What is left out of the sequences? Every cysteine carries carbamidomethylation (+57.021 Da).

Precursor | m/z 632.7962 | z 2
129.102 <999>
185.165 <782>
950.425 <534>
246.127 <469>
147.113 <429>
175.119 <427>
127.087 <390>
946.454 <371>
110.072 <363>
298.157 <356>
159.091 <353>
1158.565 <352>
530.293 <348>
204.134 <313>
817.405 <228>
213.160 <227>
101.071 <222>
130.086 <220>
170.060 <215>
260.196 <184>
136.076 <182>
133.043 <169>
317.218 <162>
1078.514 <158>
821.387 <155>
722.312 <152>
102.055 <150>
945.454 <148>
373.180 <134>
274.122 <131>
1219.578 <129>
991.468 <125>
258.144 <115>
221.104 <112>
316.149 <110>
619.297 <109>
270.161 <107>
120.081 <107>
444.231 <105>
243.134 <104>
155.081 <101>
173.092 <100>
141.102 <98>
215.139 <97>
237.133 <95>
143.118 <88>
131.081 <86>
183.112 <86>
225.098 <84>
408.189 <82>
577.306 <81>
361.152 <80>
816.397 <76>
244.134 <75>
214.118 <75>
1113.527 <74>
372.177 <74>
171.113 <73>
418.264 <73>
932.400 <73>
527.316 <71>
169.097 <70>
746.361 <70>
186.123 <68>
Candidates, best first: none found

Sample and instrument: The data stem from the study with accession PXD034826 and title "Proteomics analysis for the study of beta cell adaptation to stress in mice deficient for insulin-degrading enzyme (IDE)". Taxonomy: Mus musculus. Proteins were cut into peptides with trypsin. Instrument used: timsTOF. Fragment peaks have been charge-reduced to 1+ wherever their charge could be determined.